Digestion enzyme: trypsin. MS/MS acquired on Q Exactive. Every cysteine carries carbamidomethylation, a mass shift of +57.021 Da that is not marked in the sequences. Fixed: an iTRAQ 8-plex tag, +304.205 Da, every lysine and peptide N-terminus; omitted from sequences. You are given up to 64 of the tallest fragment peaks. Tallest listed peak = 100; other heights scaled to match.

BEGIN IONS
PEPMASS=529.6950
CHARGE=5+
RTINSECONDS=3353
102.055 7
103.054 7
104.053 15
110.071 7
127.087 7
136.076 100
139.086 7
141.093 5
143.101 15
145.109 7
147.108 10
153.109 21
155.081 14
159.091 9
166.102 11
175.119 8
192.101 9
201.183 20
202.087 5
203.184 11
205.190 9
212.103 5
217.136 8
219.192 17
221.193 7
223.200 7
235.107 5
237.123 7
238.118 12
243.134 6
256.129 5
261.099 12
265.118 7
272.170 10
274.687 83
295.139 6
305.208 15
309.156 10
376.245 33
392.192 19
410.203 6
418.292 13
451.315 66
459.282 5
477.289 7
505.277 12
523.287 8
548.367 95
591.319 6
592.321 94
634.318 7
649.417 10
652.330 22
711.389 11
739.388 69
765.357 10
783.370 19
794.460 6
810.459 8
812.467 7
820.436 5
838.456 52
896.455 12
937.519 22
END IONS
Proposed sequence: ATDFVVPGPGTLEMIYTPK
Chance of being right: 99%
Calculated monoisotopic mass: 2643.4443 Da
Mass error: -2.2 ppm
Explained intensity: 69%
Bond coverage: 10 of 18
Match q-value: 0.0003
Source protein: Isocitrate dehydrogenase 1 (idh1, A0A140ZY62)
Residues the ladder does not order: P7-I15
What each peak is: 102.06: imm E, 104.05: imm M, 127.09: internal-PG-28, 136.08: imm Y, 155.08: internal-PG, 212.10: internal-GPG, 237.12: internal-YT-28, 238.12: internal-PGT-18, 243.13: internal-LE, 256.13: internal-PGT, 265.12: internal-YT, 274.69: y2^2, 305.21: tag ion, 309.16: internal-PGPG, 376.25: b1, 410.20: internal-PGPGT, 451.32: y1, 459.28: b2-18, 477.29: b2, 523.29: internal-PGPGTL, 548.37: y2, 592.32: b3, 649.42: y3, 711.39: a4, 739.39: b4, 794.46: y4-18, 810.46: a5, 812.47: y4, 820.44: b5-18, 838.46: b5, 937.52: b6